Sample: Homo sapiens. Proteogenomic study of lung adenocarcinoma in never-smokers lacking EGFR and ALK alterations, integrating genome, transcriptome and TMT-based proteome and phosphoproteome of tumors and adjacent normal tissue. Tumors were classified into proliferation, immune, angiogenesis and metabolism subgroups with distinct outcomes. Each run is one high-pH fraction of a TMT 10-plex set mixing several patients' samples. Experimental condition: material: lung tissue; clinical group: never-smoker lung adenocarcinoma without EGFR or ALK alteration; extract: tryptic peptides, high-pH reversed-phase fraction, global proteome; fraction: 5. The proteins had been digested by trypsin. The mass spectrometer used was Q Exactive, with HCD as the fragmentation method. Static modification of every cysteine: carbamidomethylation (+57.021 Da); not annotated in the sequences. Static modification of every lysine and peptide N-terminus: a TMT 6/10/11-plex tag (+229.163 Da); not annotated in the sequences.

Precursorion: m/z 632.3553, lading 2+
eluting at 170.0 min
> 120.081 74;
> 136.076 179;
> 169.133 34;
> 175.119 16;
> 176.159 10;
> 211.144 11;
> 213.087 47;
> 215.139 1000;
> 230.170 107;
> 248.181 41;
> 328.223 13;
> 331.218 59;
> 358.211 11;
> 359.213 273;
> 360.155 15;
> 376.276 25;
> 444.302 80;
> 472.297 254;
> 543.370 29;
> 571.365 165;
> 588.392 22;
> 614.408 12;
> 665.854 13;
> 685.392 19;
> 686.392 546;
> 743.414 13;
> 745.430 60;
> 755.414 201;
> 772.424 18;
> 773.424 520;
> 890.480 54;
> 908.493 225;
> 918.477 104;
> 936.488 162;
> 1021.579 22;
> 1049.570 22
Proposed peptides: {"EIVDSYLPV": 0.99}
Modified residues: only the fixed ones | Molecular formula: C56[13C]4H95N10[15N]O18 | Calculated mass: 1262.6961 Da | Precursor mass error: -0.0 ppm | Cleavages seen: 7 of 8 | Protein match: Prosaposin (PSAP, P07602) | Location: 108-116 | Taxon: Homo sapiens | Observed mass: 1262.696 Da | Specificity: one end was not made by the enzyme | Residues the ladder does not order: P8-V9
Peak labels: y2 215.139 | y3 328.223 | b1 359.213 | b2 472.297 | b3 571.365 | b4 686.392 | b5 773.424 | b6 936.488 | b7 1049.570 | b5-H2O 755.414 | b6-H2O 918.477 | a1 331.218 | a2 444.302 | a3 543.370 | a5 745.430 | a6 908.493 | a7 1021.579 | int LP 211.144 | immonium Y 136.076 | whole tag 230.170